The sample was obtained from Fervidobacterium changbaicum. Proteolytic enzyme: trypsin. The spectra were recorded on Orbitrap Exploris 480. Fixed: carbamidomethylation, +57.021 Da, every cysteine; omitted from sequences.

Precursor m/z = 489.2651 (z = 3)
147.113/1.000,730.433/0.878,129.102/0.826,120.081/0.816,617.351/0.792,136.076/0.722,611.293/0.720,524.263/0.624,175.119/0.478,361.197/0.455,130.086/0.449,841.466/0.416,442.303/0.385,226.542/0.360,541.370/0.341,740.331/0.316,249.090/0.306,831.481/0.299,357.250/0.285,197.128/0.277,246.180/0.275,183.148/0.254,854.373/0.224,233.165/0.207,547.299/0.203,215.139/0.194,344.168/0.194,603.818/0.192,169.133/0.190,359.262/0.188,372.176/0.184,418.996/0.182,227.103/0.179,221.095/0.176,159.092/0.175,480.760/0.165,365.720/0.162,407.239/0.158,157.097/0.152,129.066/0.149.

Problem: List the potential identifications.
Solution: KVTLVANESYWR
Match confidence: firm

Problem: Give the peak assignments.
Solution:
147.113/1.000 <unknown>,730.433/0.878 <unknown>,129.102/0.826 <unknown>,120.081/0.816 <unknown>,617.351/0.792 <unknown>,136.076/0.722 <imm. Y>,611.293/0.720 <y4>,524.263/0.624 <y3>,175.119/0.478 <y1>,361.197/0.455 <y2>,130.086/0.449 <unknown>,841.466/0.416 <unknown>,442.303/0.385 <b4>,226.542/0.360 <unknown>,541.370/0.341 <b5>,740.331/0.316 <y5>,249.090/0.306 <unknown>,831.481/0.299 <unknown>,357.250/0.285 <unknown>,197.128/0.277 <unknown>,246.180/0.275 <unknown>,183.148/0.254 <unknown>,854.373/0.224 <y6>,233.165/0.207 <unknown>,547.299/0.203 <unknown>,215.139/0.194 <unknown>,344.168/0.194 <y2-NH3>,603.818/0.192 <unknown>,169.133/0.190 <unknown>,359.262/0.188 <unknown>,372.176/0.184 <unknown>,418.996/0.182 <unknown>,227.103/0.179 <unknown>,221.095/0.176 <unknown>,159.092/0.175 <imm. W>,480.760/0.165 <unknown>,365.720/0.162 <unknown>,407.239/0.158 <unknown>,157.097/0.152 <unknown>,129.066/0.149 <unknown>.

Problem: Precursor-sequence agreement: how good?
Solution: Theoretical m/z = 489.2648, thus error = +0.7 ppm.